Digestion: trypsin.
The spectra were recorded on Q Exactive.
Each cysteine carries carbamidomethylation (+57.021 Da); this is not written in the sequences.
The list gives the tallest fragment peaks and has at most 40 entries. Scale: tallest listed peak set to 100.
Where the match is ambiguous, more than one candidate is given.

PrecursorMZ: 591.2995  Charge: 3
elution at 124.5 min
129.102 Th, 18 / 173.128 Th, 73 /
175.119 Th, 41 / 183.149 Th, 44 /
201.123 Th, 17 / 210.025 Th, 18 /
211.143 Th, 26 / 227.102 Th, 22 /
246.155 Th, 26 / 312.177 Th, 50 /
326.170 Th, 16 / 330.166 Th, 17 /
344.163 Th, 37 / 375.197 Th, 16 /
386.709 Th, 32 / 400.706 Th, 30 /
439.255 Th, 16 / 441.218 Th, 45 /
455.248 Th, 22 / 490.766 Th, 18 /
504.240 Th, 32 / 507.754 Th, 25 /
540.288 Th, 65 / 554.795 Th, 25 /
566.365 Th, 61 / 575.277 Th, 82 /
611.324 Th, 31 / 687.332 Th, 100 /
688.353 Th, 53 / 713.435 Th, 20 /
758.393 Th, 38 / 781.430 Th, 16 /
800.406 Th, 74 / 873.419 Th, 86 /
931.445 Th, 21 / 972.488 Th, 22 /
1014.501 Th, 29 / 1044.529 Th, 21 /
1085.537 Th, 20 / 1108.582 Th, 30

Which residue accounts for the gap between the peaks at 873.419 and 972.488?
The difference is 99.069, which corresponds to valine (V), residue mass 99.068.

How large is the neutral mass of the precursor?
1770.877 Da; that is (m/z − 1.00728) times 3.

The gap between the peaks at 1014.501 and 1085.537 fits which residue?
The gap is 71.036, which matches alanine (A), residue mass 71.037.

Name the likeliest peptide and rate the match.
CLRQELVDAFVEHR (99%)

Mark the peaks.
175.119: y1+
312.177: y2+
441.218: y3+
540.288: y4+
758.393: y6+
873.419: y7+
972.488: y8+
344.163: b5++
800.406: b6+
400.706: b6++
1014.501: b8+
507.754: b8++
1085.537: b9+

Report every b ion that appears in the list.
b5, b6, b8 and b9.